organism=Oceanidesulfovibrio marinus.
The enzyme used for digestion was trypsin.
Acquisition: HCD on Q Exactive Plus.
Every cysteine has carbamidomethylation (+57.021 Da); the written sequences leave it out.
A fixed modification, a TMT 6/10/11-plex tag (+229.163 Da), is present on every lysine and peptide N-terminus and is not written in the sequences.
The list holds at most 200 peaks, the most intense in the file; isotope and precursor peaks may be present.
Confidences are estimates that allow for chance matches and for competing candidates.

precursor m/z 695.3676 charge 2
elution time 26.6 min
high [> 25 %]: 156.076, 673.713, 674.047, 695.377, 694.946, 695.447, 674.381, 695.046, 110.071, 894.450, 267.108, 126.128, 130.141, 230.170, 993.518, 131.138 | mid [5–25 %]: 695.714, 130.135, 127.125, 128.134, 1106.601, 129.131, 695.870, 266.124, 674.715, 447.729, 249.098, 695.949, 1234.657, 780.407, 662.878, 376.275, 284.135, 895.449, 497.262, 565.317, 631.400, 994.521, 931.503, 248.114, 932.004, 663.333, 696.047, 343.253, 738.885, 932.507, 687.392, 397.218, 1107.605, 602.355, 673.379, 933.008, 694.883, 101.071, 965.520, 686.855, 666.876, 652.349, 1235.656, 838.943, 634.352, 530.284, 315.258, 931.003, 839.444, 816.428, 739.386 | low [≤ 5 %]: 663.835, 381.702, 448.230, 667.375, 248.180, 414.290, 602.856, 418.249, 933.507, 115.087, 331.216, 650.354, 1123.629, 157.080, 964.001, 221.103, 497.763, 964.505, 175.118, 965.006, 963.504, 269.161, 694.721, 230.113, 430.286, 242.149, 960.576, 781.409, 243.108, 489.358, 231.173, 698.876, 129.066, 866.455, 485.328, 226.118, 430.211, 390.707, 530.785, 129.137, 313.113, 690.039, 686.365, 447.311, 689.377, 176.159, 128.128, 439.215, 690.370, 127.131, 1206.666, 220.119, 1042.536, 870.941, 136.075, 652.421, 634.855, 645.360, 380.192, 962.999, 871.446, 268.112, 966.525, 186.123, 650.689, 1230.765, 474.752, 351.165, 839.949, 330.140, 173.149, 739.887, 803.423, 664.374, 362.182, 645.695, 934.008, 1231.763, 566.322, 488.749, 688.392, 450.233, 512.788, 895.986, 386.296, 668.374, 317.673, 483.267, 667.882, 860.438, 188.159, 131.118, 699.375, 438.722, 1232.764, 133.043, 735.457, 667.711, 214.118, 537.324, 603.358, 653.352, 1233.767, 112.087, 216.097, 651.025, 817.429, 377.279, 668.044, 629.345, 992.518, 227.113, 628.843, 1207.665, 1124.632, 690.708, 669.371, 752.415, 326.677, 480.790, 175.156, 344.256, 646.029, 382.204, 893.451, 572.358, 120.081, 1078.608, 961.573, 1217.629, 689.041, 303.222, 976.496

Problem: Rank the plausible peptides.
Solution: TSFSQNVLQH
ID confidence: near certain
Other candidates: none

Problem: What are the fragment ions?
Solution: 101.071 [imm. Q], 110.071 [imm. H], 120.081 [imm. F], 126.128 [tag reporter], 127.125 [tag reporter], 127.131 [tag reporter], 128.128 [tag reporter], 128.134 [tag reporter], 129.131 [tag reporter], 129.137 [tag reporter], 130.135 [tag reporter], 130.141 [tag reporter], 131.138 [tag reporter], 156.076 [y1], 157.080 [y1 iso1], 230.170 [intact tag], 231.173 [intact tag iso1], 266.124 [y2-H2O], 267.108 [y2-NH3], 268.112 [y2-NH3 iso1], 284.135 [y2], 303.222 [a1], 330.140 [int. SQN], 331.216 [b1], 380.192 [y3-NH3], 397.218 [y3], 418.249 [b2], 537.324 [a3], 565.317 [b3], 566.322 [b3 iso1], 652.349 [b4], 653.352 [b4 iso1], 686.365 [precursor-H2O++], 686.855 [precursor-NH3++], 752.415 [a5], 780.407 [b5], 781.409 [b5 iso1], 866.455 [a6], 894.450 [b6], 895.449 [b6 iso1], 965.520 [a7], 966.525 [a7 iso1], 976.496 [b7-NH3], 993.518 [b7], 994.521 [b7 iso1], 1078.608 [a8], 1106.601 [b8], 1107.605 [b8 iso1], 1206.666 [a9], 1207.665 [a9 iso1], 1217.629 [b9-NH3], 1234.657 [b9], 1235.656 [b9 iso1]

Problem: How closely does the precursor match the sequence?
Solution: theoretical_mz=695.3698; error=-3.2 ppm.